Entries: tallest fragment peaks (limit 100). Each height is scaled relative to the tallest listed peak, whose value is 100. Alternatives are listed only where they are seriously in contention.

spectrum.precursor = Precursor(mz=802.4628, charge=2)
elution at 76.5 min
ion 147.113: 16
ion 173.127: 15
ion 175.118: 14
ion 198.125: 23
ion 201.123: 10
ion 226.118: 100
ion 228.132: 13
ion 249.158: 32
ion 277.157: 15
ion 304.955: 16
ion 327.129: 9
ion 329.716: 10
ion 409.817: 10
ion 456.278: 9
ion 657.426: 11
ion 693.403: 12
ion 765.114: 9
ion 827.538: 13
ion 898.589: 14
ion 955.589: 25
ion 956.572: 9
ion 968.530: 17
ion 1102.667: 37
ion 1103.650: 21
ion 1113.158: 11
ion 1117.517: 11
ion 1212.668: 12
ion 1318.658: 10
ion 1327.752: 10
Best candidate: LYPQFGAVAALNLVK
Probability: 0.99
Modified residues: none | Molecular formula: C77H122N18O19 | Theoretical neutral mass: 1602.9134 Da | Cleavages seen: 7 of 14 | Measured neutral mass: 1602.911 Da
Peak assignments: 147.113 -> y1; 249.158 -> a2; 277.157 -> b2; 456.278 -> y4-NH3; 657.426 -> y6; 827.538 -> y8; 898.589 -> y9; 955.589 -> y10; 1102.667 -> y11; 1327.752 -> y13

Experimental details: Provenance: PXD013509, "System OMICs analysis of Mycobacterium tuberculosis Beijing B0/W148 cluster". The sample was taken from Mycobacterium tuberculosis. The enzyme used for digestion was trypsin. The spectra were recorded on Q Exactive.